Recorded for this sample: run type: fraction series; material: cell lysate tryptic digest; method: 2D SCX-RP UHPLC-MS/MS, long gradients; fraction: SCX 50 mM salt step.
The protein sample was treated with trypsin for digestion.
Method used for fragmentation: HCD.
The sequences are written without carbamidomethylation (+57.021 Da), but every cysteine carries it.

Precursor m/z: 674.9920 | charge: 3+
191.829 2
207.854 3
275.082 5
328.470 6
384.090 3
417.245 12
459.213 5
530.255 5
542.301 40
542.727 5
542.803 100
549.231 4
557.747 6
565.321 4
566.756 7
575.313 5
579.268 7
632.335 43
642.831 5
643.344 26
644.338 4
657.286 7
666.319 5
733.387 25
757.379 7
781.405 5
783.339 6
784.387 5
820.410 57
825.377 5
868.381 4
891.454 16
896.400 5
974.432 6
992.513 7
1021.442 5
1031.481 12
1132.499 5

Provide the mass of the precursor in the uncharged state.
Taking the proton mass 1.00728 off the m/z and then multiplying by 3 gives 2021.954 Da.

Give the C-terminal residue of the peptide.
Lysine (K)

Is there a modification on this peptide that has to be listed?
No reportable modification.

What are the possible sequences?
1) KSDQALNCGGTASTGSAGNVK (0.99)

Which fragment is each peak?
275.082 [internal NC] | 417.245 [y4] | 459.213 [b4] | 530.255 [b5] | 557.747 [b11-H2O++] | 566.756 [b11++] | 575.313 [y6] | 632.335 [y7] | 643.344 [b6] | 733.387 [y8] | 757.379 [b7] | 820.410 [y9] | 891.454 [y10] | 974.432 [b9] | 992.513 [y11] | 1132.499 [b11]

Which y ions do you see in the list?
y4, y6, y7, y8, y9, y10 and y11.

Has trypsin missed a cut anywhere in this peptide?
Yes: after K1 (1 in all).